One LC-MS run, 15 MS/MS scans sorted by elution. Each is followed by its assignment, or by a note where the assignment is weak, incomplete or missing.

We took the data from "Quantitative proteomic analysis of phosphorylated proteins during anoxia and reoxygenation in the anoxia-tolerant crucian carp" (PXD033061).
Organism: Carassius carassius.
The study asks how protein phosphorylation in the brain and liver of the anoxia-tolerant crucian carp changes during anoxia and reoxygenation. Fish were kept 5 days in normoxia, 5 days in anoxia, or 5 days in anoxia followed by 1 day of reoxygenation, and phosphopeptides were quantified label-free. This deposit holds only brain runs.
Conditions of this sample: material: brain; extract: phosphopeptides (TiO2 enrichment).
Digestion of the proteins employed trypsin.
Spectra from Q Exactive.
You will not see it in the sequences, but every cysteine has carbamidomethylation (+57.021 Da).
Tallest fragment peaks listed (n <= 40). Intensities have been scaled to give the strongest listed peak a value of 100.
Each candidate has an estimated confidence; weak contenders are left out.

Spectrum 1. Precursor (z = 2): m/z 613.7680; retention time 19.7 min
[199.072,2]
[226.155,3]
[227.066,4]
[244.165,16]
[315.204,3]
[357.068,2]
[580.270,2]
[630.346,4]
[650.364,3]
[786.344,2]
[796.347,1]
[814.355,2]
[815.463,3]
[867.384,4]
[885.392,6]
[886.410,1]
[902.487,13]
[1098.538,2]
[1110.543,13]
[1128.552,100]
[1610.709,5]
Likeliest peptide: (+42.01)-S(+79.97)DSGKDTVAPK
Confidence: 98%
Mods: acetylation on the N-terminus and phosphorylation on S1
Molecular formula: C47H80N13O23P
Explained intensity: 29%
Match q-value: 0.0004
From protein: High mobility group protein HMG-I/HMG-Y (LOC113068669, A0A6P6MMH7)
Interpreted peaks:
[199.072,2] ?
[226.155,3] y2-H2O+
[227.066,4] b2-H3PO4+
[244.165,16] y2+
[315.204,3] y3+
[357.068,2] ?
[580.270,2] ?
[630.346,4] y6+
[650.364,3] ?
[786.344,2] ?
[796.347,1] ?
[814.355,2] b8-H3PO4+
[815.463,3] y8+
[867.384,4] ?
[885.392,6] b9-H3PO4+
[886.410,1] ?
[902.487,13] y9+
[1098.538,2] ?
[1110.543,13] ?
[1128.552,100] ?
[1610.709,5] ?

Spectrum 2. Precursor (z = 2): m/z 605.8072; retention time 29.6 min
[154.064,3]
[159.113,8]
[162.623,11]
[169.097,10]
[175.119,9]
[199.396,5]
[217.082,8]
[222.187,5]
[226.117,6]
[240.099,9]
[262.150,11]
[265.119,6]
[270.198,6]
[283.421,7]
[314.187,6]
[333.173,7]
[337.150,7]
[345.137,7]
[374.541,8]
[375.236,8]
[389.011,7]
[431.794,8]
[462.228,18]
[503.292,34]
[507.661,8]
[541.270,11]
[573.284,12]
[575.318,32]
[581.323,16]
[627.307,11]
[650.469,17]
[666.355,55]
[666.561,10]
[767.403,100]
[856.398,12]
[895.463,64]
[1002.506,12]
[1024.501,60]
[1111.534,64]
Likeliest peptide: VSEQTYQLSR
Confidence: 99%
Mods: none
Molecular formula: C51H83N15O19
Explained intensity: 64%
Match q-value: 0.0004
Interpreted peaks:
[154.064,3] ?
[159.113,8] a2+
[162.623,11] ?
[169.097,10] b2-H2O+
[175.119,9] y1+
[199.396,5] ?
[217.082,8] internal SE
[222.187,5] ?
[226.117,6] ?
[240.099,9] ?
[262.150,11] y2+
[265.119,6] internal TY
[270.198,6] ?
[283.421,7] ?
[314.187,6] ?
[333.173,7] ?
[337.150,7] ?
[345.137,7] internal SEQ
[374.541,8] ?
[375.236,8] y3+
[389.011,7] ?
[431.794,8] ?
[462.228,18] ?
[503.292,34] y4+
[507.661,8] ?
[541.270,11] ?
[573.284,12] ?
[575.318,32] ?
[581.323,16] ?
[627.307,11] ?
[650.469,17] ?
[666.355,55] y5+
[666.561,10] ?
[767.403,100] y6+
[856.398,12] ?
[895.463,64] y7+
[1002.506,12] ?
[1024.501,60] y8+
[1111.534,64] y9+

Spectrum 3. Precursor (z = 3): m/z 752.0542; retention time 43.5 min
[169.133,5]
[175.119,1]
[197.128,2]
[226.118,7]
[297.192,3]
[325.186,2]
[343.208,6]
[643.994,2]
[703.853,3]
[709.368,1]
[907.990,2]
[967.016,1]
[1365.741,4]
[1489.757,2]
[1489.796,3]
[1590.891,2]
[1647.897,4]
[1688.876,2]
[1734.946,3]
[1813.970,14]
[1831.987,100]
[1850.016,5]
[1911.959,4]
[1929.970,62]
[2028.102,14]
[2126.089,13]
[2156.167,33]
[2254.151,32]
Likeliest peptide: GAPVPSGPKPFAARPTAAAS(+79.97)PAR
Confidence: 80%
Lower-ranked matches: GAPVPSGPKPFAARPT(+79.97)AAASPAR 5%
The site of the modification is ambiguous.
From protein: Adenylyl cyclase-associated protein (cap1, A0A6P6RG90)
Interpreted peaks, taking the likeliest candidate:
[169.133,5] internal PV-CO
[175.119,1] y1+
[197.128,2] internal PV
[226.118,7] b3+
[297.192,3] a4+
[325.186,2] b4+
[343.208,6] y3+
[643.994,2] ?
[703.853,3] ?
[709.368,1] y21+++
[907.990,2] ?
[967.016,1] ?
[1365.741,4] y14-H3PO4+
[1489.757,2] ?
[1489.796,3] ?
[1590.891,2] y16-H3PO4+
[1647.897,4] y17-H3PO4+
[1688.876,2] y16+
[1734.946,3] y18-H3PO4+
[1813.970,14] b20-H3PO4+
[1831.987,100] y19-H3PO4+
[1850.016,5] ?
[1911.959,4] b20+
[1929.970,62] y19+
[2028.102,14] y21-H3PO4+
[2126.089,13] y21+
[2156.167,33] ?
[2254.151,32] parent+

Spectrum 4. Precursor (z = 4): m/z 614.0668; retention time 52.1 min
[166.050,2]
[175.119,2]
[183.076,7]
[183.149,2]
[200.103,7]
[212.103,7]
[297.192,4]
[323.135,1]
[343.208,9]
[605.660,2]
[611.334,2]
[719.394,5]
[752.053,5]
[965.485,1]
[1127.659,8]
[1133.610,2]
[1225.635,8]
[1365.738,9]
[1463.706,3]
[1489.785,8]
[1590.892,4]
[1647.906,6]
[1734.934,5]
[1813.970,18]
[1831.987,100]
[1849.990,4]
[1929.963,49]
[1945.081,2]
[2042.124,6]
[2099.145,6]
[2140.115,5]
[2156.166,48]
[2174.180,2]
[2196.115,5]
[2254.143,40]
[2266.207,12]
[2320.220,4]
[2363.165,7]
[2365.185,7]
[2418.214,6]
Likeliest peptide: AQGGPLPSGPKPFAARPTAAAS(+79.97)PAR
Confidence: 85%
Lower-ranked matches: something else 15%
Mods: phosphorylation on S22
Molecular formula: C105H170N33O33P
Explained intensity: 76%
From protein: Adenylyl cyclase-associated protein (LOC113062120, A0A6P6LSP4)
Interpreted peaks:
[166.050,2] ?
[175.119,2] y1+
[183.076,7] b2-NH3+
[183.149,2] ?
[200.103,7] b2+
[212.103,7] internal GGP
[297.192,4] ?
[323.135,1] ?
[343.208,9] y3+
[605.660,2] ?
[611.334,2] ?
[719.394,5] ?
[752.053,5] y23+++
[965.485,1] y19++
[1127.659,8] ?
[1133.610,2] ?
[1225.635,8] ?
[1365.738,9] y14-H3PO4+
[1463.706,3] y14+
[1489.785,8] ?
[1590.892,4] y16-H3PO4+
[1647.906,6] y17-H3PO4+
[1734.934,5] y18-H3PO4+
[1813.970,18] ?
[1831.987,100] y19-H3PO4+
[1849.990,4] ?
[1929.963,49] y19+
[1945.081,2] y20-H3PO4+
[2042.124,6] y21-H3PO4+
[2099.145,6] y22-H3PO4+
[2140.115,5] y21+
[2156.166,48] y23-H3PO4+
[2174.180,2] ?
[2196.115,5] ?
[2254.143,40] y23+
[2266.207,12] ?
[2320.220,4] ?
[2363.165,7] ?
[2365.185,7] y24-NH3+
[2418.214,6] ?

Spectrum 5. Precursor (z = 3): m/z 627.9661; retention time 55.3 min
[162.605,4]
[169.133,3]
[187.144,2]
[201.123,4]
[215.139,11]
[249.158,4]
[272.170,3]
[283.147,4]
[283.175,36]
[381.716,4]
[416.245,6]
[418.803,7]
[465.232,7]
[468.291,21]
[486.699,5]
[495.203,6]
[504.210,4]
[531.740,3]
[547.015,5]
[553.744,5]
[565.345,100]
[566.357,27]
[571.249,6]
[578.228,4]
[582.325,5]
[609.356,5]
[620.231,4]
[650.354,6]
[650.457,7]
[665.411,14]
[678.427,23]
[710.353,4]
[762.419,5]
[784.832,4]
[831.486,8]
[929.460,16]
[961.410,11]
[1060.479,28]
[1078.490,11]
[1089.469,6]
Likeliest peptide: QQHSSGSES(+79.97)PVLPPVPR
Confidence: 75%
Lower-ranked matches: QQHSSGS(+79.97)ESPVLPPVPR 5%; something else 20%
The site of the modification is ambiguous.
Interpreted peaks, taking the likeliest candidate:
[162.605,4] ?
[169.133,3] ?
[187.144,2] ?
[201.123,4] ?
[215.139,11] ?
[249.158,4] ?
[272.170,3] y2+
[283.147,4] ?
[283.175,36] y5++
[381.716,4] ?
[416.245,6] ?
[418.803,7] ?
[465.232,7] ?
[468.291,21] y4+
[486.699,5] ?
[495.203,6] ?
[504.210,4] b10-H3PO4++
[531.740,3] ?
[547.015,5] ?
[553.744,5] b11-H3PO4++
[565.345,100] y5+
[566.357,27] ?
[571.249,6] ?
[578.228,4] ?
[582.325,5] ?
[609.356,5] ?
[620.231,4] ?
[650.354,6] ?
[650.457,7] ?
[665.411,14] ?
[678.427,23] y6+
[710.353,4] ?
[762.419,5] ?
[784.832,4] ?
[831.486,8] ?
[929.460,16] ?
[961.410,11] ?
[1060.479,28] ?
[1078.490,11] ?
[1089.469,6] ?

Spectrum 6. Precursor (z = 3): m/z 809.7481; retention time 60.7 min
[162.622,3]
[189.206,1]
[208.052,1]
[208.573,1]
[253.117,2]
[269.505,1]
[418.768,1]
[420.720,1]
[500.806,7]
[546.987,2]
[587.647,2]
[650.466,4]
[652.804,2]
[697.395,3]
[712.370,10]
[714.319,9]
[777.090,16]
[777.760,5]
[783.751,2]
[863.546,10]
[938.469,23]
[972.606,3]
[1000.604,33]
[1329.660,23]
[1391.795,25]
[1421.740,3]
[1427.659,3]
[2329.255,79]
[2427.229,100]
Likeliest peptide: RIINLGPVHPGPAS(+79.97)PEPQPSGAR
Confidence: 60%
Lower-ranked matches: something else 40%
Interpreted peaks:
[162.622,3] ?
[189.206,1] ?
[208.052,1] ?
[208.573,1] ?
[253.117,2] ?
[269.505,1] ?
[418.768,1] ?
[420.720,1] ?
[500.806,7] b9++
[546.987,2] ?
[587.647,2] ?
[650.466,4] ?
[652.804,2] ?
[697.395,3] ?
[712.370,10] y7+
[714.319,9] y14++
[777.090,16] parent-H3PO4+++
[777.760,5] ?
[783.751,2] ?
[863.546,10] b8+
[938.469,23] y9+
[972.606,3] a9+
[1000.604,33] b9+
[1329.660,23] y14-H3PO4+
[1391.795,25] b14-H3PO4+
[1421.740,3] ?
[1427.659,3] ?
[2329.255,79] ?
[2427.229,100] parent+

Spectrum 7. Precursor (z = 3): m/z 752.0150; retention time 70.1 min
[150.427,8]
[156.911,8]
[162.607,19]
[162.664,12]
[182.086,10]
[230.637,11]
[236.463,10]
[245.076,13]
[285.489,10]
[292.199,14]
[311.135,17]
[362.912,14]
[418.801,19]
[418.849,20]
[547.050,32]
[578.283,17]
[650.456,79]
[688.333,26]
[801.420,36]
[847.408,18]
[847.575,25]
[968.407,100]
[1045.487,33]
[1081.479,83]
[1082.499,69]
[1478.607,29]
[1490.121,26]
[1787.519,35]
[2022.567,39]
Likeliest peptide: (-17.03)-QAQQERDELQDEINNQANK
Confidence: 90%
Mods: cyclisation to pyroglutamate on the N-terminus
Molecular formula: C90H144N30O38
Explained intensity: 36%
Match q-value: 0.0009
Interpreted peaks:
[150.427,8] ?
[156.911,8] ?
[162.607,19] ?
[162.664,12] ?
[182.086,10] ?
[230.637,11] ?
[236.463,10] ?
[245.076,13] ?
[285.489,10] ?
[292.199,14] ?
[311.135,17] b3+
[362.912,14] ?
[418.801,19] ?
[418.849,20] ?
[547.050,32] ?
[578.283,17] ?
[650.456,79] ?
[688.333,26] y6+
[801.420,36] y7+
[847.408,18] ?
[847.575,25] ?
[968.407,100] b8+
[1045.487,33] y9+
[1081.479,83] b9+
[1082.499,69] ?
[1478.607,29] ?
[1490.121,26] ?
[1787.519,35] ?
[2022.567,39] ?

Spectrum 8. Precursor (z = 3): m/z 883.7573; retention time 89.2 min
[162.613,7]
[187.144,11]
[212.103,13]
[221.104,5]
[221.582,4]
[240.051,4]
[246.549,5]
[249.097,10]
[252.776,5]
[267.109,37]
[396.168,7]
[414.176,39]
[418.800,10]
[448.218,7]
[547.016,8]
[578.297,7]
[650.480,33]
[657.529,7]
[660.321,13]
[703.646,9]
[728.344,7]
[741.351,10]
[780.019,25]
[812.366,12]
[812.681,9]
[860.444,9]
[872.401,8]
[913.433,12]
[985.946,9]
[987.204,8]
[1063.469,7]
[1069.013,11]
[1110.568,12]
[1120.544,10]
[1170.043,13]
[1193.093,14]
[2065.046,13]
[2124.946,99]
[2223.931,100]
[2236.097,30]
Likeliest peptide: EHFVFTDTDGQVYHITVEGNNVK
Confidence: 90%
Mods: none
Molecular formula: C118H173N31O39
Explained intensity: 27%
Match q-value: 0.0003
From protein: WD repeat-containing protein 11 (wdr11, A0A6P6QMY6)
Interpreted peaks:
[162.613,7] ?
[187.144,11] ?
[212.103,13] ?
[221.104,5] ?
[221.582,4] ?
[240.051,4] ?
[246.549,5] ?
[249.097,10] b2-H2O+
[252.776,5] ?
[267.109,37] b2+
[396.168,7] b3-H2O+
[414.176,39] b3+
[418.800,10] ?
[448.218,7] internal GQVY
[547.016,8] ?
[578.297,7] ?
[650.480,33] ?
[657.529,7] ?
[660.321,13] b5+
[703.646,9] ?
[728.344,7] ?
[741.351,10] ?
[780.019,25] ?
[812.366,12] ?
[812.681,9] ?
[860.444,9] y8+
[872.401,8] ?
[913.433,12] ?
[985.946,9] ?
[987.204,8] ?
[1063.469,7] ?
[1069.013,11] y19++
[1110.568,12] y10+
[1120.544,10] ?
[1170.043,13] ?
[1193.093,14] ?
[2065.046,13] ?
[2124.946,99] ?
[2223.931,100] ?
[2236.097,30] y20+

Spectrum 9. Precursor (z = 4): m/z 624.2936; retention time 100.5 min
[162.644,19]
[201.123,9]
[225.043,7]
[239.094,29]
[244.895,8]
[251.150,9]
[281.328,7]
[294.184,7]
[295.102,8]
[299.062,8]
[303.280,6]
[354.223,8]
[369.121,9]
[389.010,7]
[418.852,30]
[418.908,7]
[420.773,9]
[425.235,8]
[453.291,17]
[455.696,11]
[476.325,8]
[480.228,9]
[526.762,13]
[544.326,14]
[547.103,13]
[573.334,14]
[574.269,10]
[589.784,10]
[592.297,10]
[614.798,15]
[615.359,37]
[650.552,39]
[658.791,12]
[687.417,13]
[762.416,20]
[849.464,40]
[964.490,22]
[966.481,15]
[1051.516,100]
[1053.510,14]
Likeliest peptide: RKS(+79.97)VPM(+15.99)DM(+15.99)SSLVSDSFAHLFK
Confidence: 98%
Mods: phosphorylation on S3, oxidation on M6 and oxidation on M8
Molecular formula: C105H169N28O36PS2
Explained intensity: 45%
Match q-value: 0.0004
From protein: Microtubule-associated protein (LOC113053035, A0A6P6KM76)
Interpreted peaks:
[162.644,19] ?
[201.123,9] internal SL
[225.043,7] ?
[239.094,29] ?
[244.895,8] ?
[251.150,9] internal HL
[281.328,7] ?
[294.184,7] y2+
[295.102,8] ?
[299.062,8] ?
[303.280,6] ?
[354.223,8] b3-H3PO4+
[369.121,9] ?
[389.010,7] ?
[418.852,30] ?
[418.908,7] ?
[420.773,9] ?
[425.235,8] y7++
[453.291,17] b4-H3PO4+
[455.696,11] b7++
[476.325,8] ?
[480.228,9] b8-H3PO4++
[526.762,13] ?
[544.326,14] y4+
[547.103,13] ?
[573.334,14] ?
[574.269,10] ?
[589.784,10] ?
[592.297,10] ?
[614.798,15] ?
[615.359,37] y5+
[650.552,39] ?
[658.791,12] ?
[687.417,13] ?
[762.416,20] ?
[849.464,40] y7+
[964.490,22] y8+
[966.481,15] ?
[1051.516,100] y9+
[1053.510,14] ?

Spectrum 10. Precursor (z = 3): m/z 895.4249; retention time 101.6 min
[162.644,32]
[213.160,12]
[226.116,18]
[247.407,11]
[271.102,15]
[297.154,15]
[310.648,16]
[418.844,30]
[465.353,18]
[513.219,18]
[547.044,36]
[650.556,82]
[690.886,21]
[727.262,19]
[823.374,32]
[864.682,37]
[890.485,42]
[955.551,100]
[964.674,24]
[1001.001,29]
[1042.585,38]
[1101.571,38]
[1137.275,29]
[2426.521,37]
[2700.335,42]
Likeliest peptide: S(+79.97)NSLELT(+79.97)PSNTPQLSPVTTPANKK
Confidence: 45%
Lower-ranked matches: SNS(+79.97)LELT(+79.97)PSNTPQLSPVTTPANKK 15%; something else 40%
The site of the modification is ambiguous.
Interpreted peaks, taking the likeliest candidate:
[162.644,32] ?
[213.160,12] ?
[226.116,18] ?
[247.407,11] ?
[271.102,15] b3-H3PO4+
[297.154,15] ?
[310.648,16] ?
[418.844,30] ?
[465.353,18] ?
[513.219,18] ?
[547.044,36] ?
[650.556,82] ?
[690.886,21] y13++
[727.262,19] ?
[823.374,32] ?
[864.682,37] ?
[890.485,42] y17++
[955.551,100] y9+
[964.674,24] ?
[1001.001,29] ?
[1042.585,38] y10+
[1101.571,38] ?
[1137.275,29] ?
[2426.521,37] ?
[2700.335,42] ?

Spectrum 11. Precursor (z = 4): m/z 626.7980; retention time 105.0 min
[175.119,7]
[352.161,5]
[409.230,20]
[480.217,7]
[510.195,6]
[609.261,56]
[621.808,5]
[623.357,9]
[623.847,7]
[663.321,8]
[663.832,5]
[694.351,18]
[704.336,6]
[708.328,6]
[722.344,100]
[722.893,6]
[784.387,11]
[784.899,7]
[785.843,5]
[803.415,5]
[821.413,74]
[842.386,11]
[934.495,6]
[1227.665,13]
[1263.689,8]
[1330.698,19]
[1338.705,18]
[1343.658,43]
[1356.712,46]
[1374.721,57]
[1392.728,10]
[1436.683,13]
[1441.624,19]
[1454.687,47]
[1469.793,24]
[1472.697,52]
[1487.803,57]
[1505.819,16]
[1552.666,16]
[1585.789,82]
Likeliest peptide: VDHGAEIVIETLRLS(+79.97)GGTS(+79.97)PHR
Confidence: 50%
Lower-ranked matches: VDHGAEIVIETLRLSGGT(+79.97)S(+79.97)PHR 30%; VDHGAEIVIETLRLS(+79.97)GGT(+79.97)SPHR 5%; something else 15%
The site of the modification is ambiguous.
From protein: Microtubule-associated protein (LOC113108378, A0A6P6Q501)
Interpreted peaks, taking the likeliest candidate:
[175.119,7] y1+
[352.161,5] b3+
[409.230,20] y3+
[480.217,7] b5+
[510.195,6] ?
[609.261,56] b6+
[621.808,5] y11-H3PO4++
[623.357,9] ?
[623.847,7] ?
[663.321,8] ?
[663.832,5] ?
[694.351,18] a7+
[704.336,6] b7-H2O+
[708.328,6] ?
[722.344,100] b7+
[722.893,6] ?
[784.387,11] ?
[784.899,7] ?
[785.843,5] y13++
[803.415,5] ?
[821.413,74] b8+
[842.386,11] y14++
[934.495,6] b9+
[1227.665,13] ?
[1263.689,8] ?
[1330.698,19] ?
[1338.705,18] ?
[1343.658,43] y12-H3PO4+
[1356.712,46] ?
[1374.721,57] ?
[1392.728,10] ?
[1436.683,13] ?
[1441.624,19] y12+
[1454.687,47] ?
[1469.793,24] ?
[1472.697,52] y13-H3PO4+
[1487.803,57] ?
[1505.819,16] ?
[1552.666,16] y13-H2O+
[1585.789,82] y14-H3PO4+

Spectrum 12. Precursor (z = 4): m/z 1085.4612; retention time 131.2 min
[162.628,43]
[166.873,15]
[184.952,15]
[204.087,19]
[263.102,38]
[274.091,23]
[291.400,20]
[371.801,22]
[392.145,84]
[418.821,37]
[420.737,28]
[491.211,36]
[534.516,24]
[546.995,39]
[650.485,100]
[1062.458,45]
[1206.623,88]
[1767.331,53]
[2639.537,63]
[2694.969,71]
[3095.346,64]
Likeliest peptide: FDEVLNS(+79.97)GNMALSLSQDRSFDDDDS(+79.97)VDGSRPSSAQAAFK
Confidence: 10%
Lower-ranked matches: FDEVLNSGNMALS(+79.97)LSQDRSFDDDDS(+79.97)VDGSRPSSAQAAFK 5%; FDEVLNS(+79.97)GNMALS(+79.97)LSQDRSFDDDDSVDGSRPSSAQAAFK 5%; FDEVLNS(+79.97)GNMALSLS(+79.97)QDRSFDDDDSVDGSRPSSAQAAFK 5%; something else 75%
The site of the modification is ambiguous.
Interpreted peaks, taking the likeliest candidate:
[162.628,43] ?
[166.873,15] ?
[184.952,15] ?
[204.087,19] ?
[263.102,38] b2+
[274.091,23] ?
[291.400,20] ?
[371.801,22] ?
[392.145,84] b3+
[418.821,37] ?
[420.737,28] ?
[491.211,36] b4+
[534.516,24] ?
[546.995,39] ?
[650.485,100] ?
[1062.458,45] ?
[1206.623,88] y12+
[1767.331,53] ?
[2639.537,63] ?
[2694.969,71] ?
[3095.346,64] ?

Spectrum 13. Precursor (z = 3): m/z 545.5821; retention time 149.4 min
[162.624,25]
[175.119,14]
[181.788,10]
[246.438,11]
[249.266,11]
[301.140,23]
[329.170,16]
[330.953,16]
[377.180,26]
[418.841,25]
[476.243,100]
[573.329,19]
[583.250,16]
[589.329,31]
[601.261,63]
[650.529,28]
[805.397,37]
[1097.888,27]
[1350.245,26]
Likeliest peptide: VTSDS(+79.97)FISELVSDR
Confidence: 35%
Lower-ranked matches: VTS(+79.97)DSFISELVSDR 30%; VT(+79.97)SDSFISELVSDR 20%
The site of the modification is ambiguous.
From protein: Tectonin beta-propeller repeat-containing protein 1 (LOC113111770, A0A6P6QH41)
Interpreted peaks, taking the likeliest candidate:
[162.624,25] ?
[175.119,14] y1+
[181.788,10] ?
[246.438,11] ?
[249.266,11] ?
[301.140,23] ?
[329.170,16] ?
[330.953,16] ?
[377.180,26] y3+
[418.841,25] ?
[476.243,100] y4+
[573.329,19] ?
[583.250,16] ?
[589.329,31] y5+
[601.261,63] ?
[650.529,28] ?
[805.397,37] y7+
[1097.888,27] ?
[1350.245,26] ?

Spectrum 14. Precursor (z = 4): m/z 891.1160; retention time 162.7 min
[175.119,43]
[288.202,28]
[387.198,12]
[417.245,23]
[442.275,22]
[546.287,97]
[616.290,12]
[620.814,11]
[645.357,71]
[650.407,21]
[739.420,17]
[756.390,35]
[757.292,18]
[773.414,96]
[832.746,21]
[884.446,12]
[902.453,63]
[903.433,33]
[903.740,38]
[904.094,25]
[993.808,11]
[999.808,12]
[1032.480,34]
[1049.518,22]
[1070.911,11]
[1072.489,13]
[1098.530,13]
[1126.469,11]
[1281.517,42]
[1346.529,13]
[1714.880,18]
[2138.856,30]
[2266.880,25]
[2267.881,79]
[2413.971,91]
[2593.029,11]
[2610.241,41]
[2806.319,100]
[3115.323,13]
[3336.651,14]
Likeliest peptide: DS(+79.97)DDDEEVVHVDRDHFMDEFFEQVEEIR
Confidence: 90%
Mods: phosphorylation on S2
Molecular formula: C148H214N39O60PS
Explained intensity: 47%
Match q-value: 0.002
From protein: Syntaxin-1B (LOC113119657, A0A6P6RH79)
Interpreted peaks:
[175.119,43] y1+
[288.202,28] y2+
[387.198,12] ?
[417.245,23] y3+
[442.275,22] ?
[546.287,97] y4+
[616.290,12] ?
[620.814,11] ?
[645.357,71] y5+
[650.407,21] ?
[739.420,17] ?
[756.390,35] y6-NH3+
[757.292,18] ?
[773.414,96] y6+
[832.746,21] ?
[884.446,12] y7-H2O+
[902.453,63] y7+
[903.433,33] ?
[903.740,38] ?
[904.094,25] ?
[993.808,11] ?
[999.808,12] ?
[1032.480,34] ?
[1049.518,22] y8+
[1070.911,11] ?
[1072.489,13] ?
[1098.530,13] ?
[1126.469,11] ?
[1281.517,42] b21-H3PO4++
[1346.529,13] ?
[1714.880,18] ?
[2138.856,30] ?
[2266.880,25] ?
[2267.881,79] b19-H3PO4+
[2413.971,91] ?
[2593.029,11] ?
[2610.241,41] ?
[2806.319,100] ?
[3115.323,13] ?
[3336.651,14] ?

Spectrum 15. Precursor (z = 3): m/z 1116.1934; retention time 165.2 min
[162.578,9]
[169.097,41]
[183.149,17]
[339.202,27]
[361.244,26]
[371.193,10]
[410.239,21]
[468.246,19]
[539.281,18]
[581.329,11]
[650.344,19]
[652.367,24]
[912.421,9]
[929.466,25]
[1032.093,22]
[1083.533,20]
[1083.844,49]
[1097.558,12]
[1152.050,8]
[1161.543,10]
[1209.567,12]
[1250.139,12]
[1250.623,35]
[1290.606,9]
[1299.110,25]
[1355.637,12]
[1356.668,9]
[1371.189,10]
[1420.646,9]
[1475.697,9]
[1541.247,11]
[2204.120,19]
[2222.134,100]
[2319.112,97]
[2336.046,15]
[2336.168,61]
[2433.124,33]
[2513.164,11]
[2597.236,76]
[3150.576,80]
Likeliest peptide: APIQELYNPALESVAS(+79.97)LDDLQRS(+79.97)WETLK
Confidence: 50%
Lower-ranked matches: APIQELYNPALES(+79.97)VASLDDLQRS(+79.97)WETLK 35%; something else 15%
The site of the modification is ambiguous.
From protein: Nesprin-1 isoform X1 (syne1b, A0A6P6R9D1)
Interpreted peaks, taking the likeliest candidate:
[162.578,9] ?
[169.097,41] b2+
[183.149,17] ?
[339.202,27] internal PIQ
[361.244,26] y3+
[371.193,10] internal IQE
[410.239,21] b4+
[468.246,19] internal PIQE
[539.281,18] b5+
[581.329,11] internal PIQEL
[650.344,19] ?
[652.367,24] b6+
[912.421,9] ?
[929.466,25] b8+
[1032.093,22] ?
[1083.533,20] parent-H3PO4+++
[1083.844,49] ?
[1097.558,12] b10+
[1152.050,8] ?
[1161.543,10] ?
[1209.567,12] ?
[1250.139,12] ?
[1250.623,35] ?
[1290.606,9] ?
[1299.110,25] y22-H3PO4++
[1355.637,12] y10+
[1356.668,9] ?
[1371.189,10] ?
[1420.646,9] ?
[1475.697,9] ?
[1541.247,11] ?
[2204.120,19] ?
[2222.134,100] ?
[2319.112,97] ?
[2336.046,15] ?
[2336.168,61] ?
[2433.124,33] ?
[2513.164,11] ?
[2597.236,76] y22-H3PO4+
[3150.576,80] ?